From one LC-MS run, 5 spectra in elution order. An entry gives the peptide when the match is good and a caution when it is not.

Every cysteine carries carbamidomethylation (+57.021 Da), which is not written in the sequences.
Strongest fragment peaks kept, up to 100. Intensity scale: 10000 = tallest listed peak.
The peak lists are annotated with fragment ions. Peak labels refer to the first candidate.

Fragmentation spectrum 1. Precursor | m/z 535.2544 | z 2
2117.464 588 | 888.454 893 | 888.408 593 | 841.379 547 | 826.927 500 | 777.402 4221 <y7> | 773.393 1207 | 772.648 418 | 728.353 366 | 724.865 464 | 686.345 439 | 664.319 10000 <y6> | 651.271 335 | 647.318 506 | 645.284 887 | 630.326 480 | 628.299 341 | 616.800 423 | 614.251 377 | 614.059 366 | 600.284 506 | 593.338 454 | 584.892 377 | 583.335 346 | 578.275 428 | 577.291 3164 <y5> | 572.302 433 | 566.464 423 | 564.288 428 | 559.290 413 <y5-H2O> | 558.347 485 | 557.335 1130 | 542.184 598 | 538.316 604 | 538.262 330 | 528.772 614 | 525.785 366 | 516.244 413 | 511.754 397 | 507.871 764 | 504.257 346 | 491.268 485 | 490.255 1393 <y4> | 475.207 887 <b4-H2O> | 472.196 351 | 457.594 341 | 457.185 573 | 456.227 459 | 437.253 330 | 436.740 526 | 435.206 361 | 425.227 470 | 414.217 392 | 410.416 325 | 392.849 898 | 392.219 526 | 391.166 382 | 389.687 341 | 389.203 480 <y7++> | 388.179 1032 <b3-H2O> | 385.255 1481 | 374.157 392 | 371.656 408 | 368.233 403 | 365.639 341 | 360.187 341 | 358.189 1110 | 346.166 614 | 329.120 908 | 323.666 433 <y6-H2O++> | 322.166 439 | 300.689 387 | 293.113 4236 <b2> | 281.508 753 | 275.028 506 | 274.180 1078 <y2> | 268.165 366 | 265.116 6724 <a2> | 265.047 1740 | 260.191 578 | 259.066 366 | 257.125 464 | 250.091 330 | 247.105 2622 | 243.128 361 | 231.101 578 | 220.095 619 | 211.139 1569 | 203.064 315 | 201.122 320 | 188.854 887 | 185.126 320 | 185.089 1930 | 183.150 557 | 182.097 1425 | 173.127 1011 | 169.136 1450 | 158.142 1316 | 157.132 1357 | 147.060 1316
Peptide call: EYLSSSEVR 0.95

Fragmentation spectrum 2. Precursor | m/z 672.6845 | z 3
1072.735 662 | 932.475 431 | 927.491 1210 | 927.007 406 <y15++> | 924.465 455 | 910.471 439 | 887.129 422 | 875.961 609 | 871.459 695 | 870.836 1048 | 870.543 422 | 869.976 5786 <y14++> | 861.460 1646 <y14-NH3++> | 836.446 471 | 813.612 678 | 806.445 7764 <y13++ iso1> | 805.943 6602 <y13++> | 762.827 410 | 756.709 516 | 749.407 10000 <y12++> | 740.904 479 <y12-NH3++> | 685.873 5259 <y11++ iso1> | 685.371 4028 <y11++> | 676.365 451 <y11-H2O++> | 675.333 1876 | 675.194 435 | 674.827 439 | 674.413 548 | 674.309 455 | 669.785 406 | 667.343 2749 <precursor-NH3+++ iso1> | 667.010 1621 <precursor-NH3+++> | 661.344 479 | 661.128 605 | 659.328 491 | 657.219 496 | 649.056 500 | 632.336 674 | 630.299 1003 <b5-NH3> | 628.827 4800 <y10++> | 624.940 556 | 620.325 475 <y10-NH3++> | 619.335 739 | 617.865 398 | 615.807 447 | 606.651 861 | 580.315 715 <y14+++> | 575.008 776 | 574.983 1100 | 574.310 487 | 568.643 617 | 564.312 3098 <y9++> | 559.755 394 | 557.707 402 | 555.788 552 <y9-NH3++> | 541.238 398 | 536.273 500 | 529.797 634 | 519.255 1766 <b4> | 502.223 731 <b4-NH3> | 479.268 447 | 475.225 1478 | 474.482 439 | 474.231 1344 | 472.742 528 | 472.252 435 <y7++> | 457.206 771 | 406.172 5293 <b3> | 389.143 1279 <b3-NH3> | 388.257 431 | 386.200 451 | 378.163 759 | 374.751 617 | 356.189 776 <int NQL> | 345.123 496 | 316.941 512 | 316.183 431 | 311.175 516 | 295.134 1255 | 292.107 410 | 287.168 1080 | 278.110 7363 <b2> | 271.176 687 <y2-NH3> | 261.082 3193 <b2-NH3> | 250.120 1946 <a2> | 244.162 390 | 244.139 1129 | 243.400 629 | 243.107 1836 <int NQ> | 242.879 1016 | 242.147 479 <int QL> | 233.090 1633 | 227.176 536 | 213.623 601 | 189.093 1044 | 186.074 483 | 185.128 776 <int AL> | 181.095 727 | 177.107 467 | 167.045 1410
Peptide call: YNQLQLEALRDQQQLR 0.99

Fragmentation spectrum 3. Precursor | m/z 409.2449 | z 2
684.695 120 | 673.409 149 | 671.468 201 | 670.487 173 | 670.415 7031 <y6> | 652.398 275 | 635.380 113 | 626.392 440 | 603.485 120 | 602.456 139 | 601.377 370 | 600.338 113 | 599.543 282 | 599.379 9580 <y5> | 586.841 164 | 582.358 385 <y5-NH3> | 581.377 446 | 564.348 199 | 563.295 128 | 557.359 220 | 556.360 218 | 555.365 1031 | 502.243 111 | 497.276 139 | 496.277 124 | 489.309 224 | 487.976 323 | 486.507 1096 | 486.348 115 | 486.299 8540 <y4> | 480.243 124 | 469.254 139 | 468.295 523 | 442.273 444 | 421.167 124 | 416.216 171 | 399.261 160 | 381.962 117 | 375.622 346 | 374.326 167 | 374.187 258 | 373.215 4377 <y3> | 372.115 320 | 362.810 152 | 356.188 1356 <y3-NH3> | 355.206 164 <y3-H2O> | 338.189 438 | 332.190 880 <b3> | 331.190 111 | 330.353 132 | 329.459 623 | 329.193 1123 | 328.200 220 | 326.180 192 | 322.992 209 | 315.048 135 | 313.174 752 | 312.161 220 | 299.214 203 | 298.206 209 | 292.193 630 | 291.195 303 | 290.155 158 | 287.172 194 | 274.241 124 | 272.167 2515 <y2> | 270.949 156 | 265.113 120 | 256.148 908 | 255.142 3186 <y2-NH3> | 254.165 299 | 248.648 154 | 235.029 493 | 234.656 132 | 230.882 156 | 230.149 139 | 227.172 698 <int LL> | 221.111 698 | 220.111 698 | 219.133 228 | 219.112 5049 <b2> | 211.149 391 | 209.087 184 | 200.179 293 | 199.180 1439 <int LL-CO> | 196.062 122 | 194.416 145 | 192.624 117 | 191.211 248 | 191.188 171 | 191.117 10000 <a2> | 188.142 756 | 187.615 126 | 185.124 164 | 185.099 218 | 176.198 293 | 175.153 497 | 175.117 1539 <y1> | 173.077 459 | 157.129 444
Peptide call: FALLTPR 0.99

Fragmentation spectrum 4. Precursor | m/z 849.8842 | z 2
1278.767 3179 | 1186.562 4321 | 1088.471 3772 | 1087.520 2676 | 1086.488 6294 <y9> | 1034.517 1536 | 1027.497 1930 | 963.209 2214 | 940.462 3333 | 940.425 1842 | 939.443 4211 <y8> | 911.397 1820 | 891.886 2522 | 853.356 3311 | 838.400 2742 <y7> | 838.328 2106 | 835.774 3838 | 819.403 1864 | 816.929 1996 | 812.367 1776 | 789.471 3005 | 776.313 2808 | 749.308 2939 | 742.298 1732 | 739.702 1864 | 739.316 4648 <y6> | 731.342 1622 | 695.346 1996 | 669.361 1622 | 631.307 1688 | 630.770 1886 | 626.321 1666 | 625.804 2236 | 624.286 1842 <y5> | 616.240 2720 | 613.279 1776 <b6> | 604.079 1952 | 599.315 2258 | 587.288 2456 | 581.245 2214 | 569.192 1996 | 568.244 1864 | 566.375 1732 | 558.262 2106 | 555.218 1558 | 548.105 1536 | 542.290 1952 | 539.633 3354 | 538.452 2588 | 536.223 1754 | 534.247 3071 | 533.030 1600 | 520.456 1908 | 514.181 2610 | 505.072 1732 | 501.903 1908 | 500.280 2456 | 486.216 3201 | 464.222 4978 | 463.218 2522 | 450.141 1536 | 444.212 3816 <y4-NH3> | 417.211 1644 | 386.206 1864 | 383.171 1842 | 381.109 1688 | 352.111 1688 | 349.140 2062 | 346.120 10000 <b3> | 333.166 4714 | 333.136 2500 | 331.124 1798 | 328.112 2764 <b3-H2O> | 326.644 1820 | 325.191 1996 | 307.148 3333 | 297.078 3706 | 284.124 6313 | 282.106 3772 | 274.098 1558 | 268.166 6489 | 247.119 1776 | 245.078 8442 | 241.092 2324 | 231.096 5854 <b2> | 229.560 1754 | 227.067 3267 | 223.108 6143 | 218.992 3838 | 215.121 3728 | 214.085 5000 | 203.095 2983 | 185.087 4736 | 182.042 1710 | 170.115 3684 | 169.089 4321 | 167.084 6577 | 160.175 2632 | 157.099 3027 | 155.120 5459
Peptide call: TEDPAVFTVDYQGEK 0.90

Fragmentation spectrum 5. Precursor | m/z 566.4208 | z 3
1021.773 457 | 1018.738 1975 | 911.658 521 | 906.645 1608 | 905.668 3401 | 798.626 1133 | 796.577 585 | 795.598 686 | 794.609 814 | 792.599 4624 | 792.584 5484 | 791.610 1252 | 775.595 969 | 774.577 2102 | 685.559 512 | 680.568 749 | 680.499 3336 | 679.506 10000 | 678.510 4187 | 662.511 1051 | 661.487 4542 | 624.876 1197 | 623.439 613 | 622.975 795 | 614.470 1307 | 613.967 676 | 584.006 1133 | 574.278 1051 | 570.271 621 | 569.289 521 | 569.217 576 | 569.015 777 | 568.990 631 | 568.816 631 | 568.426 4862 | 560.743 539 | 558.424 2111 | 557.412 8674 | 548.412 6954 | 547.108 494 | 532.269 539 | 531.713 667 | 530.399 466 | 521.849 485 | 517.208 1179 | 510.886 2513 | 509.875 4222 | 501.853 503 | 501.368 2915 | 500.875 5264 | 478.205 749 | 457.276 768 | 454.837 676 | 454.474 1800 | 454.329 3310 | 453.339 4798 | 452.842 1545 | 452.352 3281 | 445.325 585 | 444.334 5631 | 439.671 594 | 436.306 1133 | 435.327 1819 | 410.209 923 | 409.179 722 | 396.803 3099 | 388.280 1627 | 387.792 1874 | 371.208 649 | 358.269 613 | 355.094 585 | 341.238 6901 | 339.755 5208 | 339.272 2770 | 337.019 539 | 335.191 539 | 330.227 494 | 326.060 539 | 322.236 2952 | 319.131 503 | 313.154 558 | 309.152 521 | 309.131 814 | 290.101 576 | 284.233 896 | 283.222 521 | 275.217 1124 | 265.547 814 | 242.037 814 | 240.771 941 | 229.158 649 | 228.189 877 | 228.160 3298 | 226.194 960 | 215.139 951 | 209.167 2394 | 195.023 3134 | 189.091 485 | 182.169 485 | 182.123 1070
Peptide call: no reliable match

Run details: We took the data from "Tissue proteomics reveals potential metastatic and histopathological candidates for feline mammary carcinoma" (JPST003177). Protein cleavage by trypsin.